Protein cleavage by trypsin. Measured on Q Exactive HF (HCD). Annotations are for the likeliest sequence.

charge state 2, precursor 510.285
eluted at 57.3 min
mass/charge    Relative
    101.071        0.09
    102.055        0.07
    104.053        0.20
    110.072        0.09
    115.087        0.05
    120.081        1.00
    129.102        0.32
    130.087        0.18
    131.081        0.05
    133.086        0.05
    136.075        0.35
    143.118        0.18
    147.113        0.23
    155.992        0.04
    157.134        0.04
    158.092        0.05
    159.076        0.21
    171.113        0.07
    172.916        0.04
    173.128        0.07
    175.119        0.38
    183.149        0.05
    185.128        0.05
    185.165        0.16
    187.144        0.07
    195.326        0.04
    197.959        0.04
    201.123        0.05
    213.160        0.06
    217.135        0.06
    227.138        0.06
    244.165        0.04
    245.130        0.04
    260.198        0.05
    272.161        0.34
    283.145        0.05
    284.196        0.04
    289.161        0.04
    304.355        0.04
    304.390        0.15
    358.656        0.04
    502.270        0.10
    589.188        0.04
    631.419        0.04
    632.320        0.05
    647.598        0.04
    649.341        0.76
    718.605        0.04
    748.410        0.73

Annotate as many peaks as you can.
175.119: y1
289.161: y2
502.270: y4
649.341: y5
748.410: y6
159.076: b2
272.161: b3
158.092: y1-NH3
632.320: y5-NH3
131.081: a2
244.165: a3
143.118: int. GI-CO
171.113: int. GI
185.165: int. IV-CO
213.160: int. IV
120.081: F immonium

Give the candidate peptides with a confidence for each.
{"TGIVFNVNR": 0.98}